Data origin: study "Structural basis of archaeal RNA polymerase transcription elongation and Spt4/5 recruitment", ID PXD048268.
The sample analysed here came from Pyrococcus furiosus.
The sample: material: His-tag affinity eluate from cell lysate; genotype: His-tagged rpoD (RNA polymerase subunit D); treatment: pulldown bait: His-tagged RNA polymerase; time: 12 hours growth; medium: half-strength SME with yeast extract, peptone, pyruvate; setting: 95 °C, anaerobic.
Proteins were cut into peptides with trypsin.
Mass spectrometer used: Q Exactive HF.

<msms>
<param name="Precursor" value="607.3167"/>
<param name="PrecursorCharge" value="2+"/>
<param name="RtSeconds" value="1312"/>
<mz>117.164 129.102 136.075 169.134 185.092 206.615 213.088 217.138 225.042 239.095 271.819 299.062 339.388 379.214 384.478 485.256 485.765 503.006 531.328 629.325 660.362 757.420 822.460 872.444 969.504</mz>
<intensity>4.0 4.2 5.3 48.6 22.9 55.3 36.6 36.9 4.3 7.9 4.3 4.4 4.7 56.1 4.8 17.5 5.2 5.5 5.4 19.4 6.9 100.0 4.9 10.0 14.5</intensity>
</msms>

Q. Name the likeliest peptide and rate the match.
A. LMPDPEEVRK
Certainty: 99%

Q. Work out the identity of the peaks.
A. 129.102 y1-H2O | 185.092 internal PD-CO | 213.088 internal PD | 217.138 a2 | 379.214 y6++ | 485.256 y8++ | 531.328 y4 | 660.362 y5 | 757.420 y6 | 872.444 y7 | 969.504 y8

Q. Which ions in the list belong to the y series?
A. y4, y5, y6, y7 and y8.

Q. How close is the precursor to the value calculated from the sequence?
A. Since the calculated m/z is 607.3159, the error works out to +1.3 ppm.

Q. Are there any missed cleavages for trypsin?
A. 1; cleavage was missed after R9.

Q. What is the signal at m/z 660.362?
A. mz=660.362; ion=y5; description=the last 5 residues (EEVRK), charge 1+